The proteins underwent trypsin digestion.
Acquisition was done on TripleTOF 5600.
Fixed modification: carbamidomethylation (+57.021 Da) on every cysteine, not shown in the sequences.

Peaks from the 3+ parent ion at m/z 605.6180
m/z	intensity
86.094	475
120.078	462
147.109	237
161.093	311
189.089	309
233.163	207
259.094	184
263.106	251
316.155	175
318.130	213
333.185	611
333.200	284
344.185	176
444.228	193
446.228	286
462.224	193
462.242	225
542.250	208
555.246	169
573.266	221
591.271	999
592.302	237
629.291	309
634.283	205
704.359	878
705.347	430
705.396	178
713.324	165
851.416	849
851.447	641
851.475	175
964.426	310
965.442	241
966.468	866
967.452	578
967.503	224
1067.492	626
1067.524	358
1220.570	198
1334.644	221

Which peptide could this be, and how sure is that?
TSSGLGGSTTDFLEEWK [0.99]

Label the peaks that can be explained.
* 86.094 = immonium L/I
* 161.093 = a(2)
* 189.089 = b(2)
* 259.094 = int. EE
* 263.106 = int. DF
* 318.130 = int. TTD
* 444.228 = y(3)-H2O
* 446.228 = b(5)
* 462.242 = y(3)
* 542.250 = b(7)-H2O
* 573.266 = y(4)-H2O
* 591.271 = y(4)
* 629.291 = b(8)-H2O
* 704.359 = y(5)
* 851.416 = y(6)
* 964.426 = b(11)
* 966.468 = y(7)
* 1067.492 = y(8)

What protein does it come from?
PRKC apoptosis WT1 regulator protein (PAWR, Q96IZ0), residues 8 to 24.

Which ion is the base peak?
The peak at m/z 591.271 is the ion y(4), which here means the last 4 residues (EEWK), charge 1+.

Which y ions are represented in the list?
y3, y4, y5, y6, y7 and y8.